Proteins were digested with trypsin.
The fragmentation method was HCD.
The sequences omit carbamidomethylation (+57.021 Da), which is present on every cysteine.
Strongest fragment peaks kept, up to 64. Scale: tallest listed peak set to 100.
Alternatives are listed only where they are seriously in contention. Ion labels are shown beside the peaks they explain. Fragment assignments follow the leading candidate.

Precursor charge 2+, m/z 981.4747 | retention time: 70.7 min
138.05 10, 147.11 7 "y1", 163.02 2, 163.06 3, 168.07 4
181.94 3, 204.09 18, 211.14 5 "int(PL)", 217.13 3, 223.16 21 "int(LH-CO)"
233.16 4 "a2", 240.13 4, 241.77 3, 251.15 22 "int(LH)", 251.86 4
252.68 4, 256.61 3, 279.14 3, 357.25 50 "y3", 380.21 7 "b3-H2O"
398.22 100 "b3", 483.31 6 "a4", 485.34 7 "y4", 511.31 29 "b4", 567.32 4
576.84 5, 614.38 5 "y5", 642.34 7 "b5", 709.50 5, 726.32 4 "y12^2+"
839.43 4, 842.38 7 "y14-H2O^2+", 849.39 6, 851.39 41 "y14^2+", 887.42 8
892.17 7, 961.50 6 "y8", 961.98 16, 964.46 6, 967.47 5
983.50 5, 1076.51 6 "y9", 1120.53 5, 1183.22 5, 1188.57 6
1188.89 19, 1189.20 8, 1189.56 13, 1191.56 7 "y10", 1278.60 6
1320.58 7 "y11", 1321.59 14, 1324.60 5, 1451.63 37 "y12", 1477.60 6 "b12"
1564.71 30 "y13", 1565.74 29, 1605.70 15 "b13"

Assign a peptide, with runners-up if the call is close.
FLHIMEDDSMEEKPLK 0.99

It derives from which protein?
Lysine-specific demethylase 5A (KDM5A, P29375), residues 1480 to 1495.

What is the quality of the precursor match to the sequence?
From the calculated m/z, 981.4710, an error of +3.8 ppm follows.

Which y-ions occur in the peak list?
y1, y3, y4, y5, y8, y9, y10, y11, y12, y13 and y14.

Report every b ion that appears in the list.
b3, b4, b5, b12 and b13.